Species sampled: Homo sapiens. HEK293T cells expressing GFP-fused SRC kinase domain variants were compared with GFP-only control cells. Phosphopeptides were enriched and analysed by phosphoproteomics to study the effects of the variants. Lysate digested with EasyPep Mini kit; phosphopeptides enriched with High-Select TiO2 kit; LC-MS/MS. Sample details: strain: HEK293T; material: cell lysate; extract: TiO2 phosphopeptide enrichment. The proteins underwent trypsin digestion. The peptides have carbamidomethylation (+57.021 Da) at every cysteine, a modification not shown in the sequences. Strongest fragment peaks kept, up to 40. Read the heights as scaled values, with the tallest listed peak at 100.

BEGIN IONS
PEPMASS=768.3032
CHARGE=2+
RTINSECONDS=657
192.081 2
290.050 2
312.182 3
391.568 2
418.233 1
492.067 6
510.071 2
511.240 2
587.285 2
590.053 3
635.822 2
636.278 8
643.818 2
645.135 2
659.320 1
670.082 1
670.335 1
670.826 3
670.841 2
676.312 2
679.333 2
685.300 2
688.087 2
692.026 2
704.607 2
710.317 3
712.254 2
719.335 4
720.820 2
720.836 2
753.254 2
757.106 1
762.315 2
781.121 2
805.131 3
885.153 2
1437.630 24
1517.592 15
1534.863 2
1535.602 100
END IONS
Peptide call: S[Phospho]PHDSKS[Phospho]PLDHR
Certainty: likely
Close rivals: S[Phospho]PHDS[Phospho]KSPLDHR, unlikely
Too few site-determining ions to place the modification firmly.
Protein's organism: Homo sapiens | Precursor neutral mass: 1534.592 Da
Explained peaks for the first candidate:
312.18 y2
587.29 y10-H3PO4^2
635.82 y11-H3PO4^2
636.28 y10^2
1535.60 precursor